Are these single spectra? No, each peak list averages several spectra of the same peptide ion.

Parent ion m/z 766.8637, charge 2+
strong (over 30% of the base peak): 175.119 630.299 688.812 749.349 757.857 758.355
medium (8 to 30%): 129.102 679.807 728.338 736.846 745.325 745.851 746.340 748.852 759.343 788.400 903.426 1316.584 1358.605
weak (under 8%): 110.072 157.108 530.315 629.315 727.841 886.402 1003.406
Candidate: RGFPGDDEEAQRR
Certainty: very likely
PTMs: none
Bonds covered: 5 of 12
Organism: Escherichia coli
Order not shown by the fragments: G2-D6, A10-R12
Interpreted peaks: y1 at 175.119 | y4 at 530.315 | y6 at 788.400 | y7 at 903.426 | y12 2+ at 688.812 | b6 at 630.299 | b7 at 745.325 | b9 at 1003.406 | b12 at 1358.605 | b12 2+ at 679.807 | y1-H2O at 157.108 | y7-NH3 at 886.402 | precursor-H2O 2+ at 757.857 | precursor-NH3 2+ at 758.355 | b7 M+1 at 746.340

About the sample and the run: Sample origin: Escherichia coli. The experiment used HCD for fragmentation.